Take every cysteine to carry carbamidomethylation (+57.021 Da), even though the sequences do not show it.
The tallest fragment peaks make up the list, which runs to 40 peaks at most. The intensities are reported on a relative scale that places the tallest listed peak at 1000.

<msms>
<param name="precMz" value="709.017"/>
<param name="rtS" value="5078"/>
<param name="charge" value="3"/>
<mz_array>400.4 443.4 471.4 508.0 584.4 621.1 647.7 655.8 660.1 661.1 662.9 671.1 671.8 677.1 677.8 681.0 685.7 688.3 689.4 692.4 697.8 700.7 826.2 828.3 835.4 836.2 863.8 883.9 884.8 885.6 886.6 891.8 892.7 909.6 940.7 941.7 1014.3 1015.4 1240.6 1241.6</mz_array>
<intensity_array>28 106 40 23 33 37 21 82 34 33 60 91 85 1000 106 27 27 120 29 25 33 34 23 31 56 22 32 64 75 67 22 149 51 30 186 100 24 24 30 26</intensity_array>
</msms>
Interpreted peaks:
- 400.4: y4
- 471.4: y5 +A
- 584.4: y6 +L
- 443.4: y9 2+ +PGF
- 1240.6: b11
- 940.7: b18 2+
- 692.4: y14-H3PO4 2+
- 891.8: b18-H3PO4 2+
- 1241.6: b11 isotope
Putative peptide: KTSLDVSNS(+79.97)VEPGFLAPGAR [45%] or KTSLDVS(+79.97)NSVEPGFLAPGAR [30%] or KTS(+79.97)LDVSNSVEPGFLAPGAR [10%]
Species: Mus musculus

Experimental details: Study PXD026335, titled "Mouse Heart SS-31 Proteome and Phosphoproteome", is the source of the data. The sample derives from Mus musculus. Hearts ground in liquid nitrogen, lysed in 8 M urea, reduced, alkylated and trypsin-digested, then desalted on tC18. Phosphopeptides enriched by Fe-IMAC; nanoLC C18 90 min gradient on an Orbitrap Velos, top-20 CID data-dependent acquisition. enzyme=trypsin. Acquired with CID fragmentation. The fragment scans are low resolution (about ±0.5 m/z).